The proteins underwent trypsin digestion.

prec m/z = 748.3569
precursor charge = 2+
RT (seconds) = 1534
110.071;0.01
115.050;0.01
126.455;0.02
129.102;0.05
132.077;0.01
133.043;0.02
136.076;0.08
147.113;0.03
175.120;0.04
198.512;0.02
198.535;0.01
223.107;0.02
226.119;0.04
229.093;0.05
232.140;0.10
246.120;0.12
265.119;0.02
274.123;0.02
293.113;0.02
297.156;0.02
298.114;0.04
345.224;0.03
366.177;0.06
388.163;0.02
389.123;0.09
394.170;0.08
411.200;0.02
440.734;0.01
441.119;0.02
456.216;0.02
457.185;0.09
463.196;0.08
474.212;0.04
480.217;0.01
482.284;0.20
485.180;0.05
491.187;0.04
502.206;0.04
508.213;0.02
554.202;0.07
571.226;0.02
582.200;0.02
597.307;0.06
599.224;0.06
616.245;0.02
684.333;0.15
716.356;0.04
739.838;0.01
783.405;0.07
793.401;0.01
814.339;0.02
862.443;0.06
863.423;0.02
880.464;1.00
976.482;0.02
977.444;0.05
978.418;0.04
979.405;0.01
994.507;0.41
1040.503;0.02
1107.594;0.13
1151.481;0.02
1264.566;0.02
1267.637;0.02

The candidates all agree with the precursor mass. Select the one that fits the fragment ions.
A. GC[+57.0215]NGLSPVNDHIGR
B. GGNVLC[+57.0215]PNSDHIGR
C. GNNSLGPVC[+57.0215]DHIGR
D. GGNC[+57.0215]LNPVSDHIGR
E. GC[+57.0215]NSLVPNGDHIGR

D: GGNC[+57.0215]LNPVSDHIGR. Matched b and y ions: 11 for A, 11 for B, 7 for C, 19 for D and 7 for E.

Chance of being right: 99%
Marked peaks: 880.464 y8, 994.507 y9, 482.284 y4, 684.333 y6, 1107.594 y10, 232.140 y2, 389.123 b4, 783.405 y7, 862.443 y8-H2O, 366.177 internal DHI, 597.307 y5, 599.224 b6-NH3, 229.093 b3, 485.180 b5-NH3, 175.120 y1, 502.206 b5, 474.212 a5, 345.224 y3, 388.163 internal NC[+57.0215]L, 1151.481 b11, 616.245 b6, 976.482 y9-H2O, 1264.566 b12, 863.423 y8-NH3, 274.123 internal C[+57.0215]L, 133.043 immonium C(cam), 1267.637 y11, 739.838 p-NH3++, 110.071 immonium H, 440.734 y8++, 115.050 b2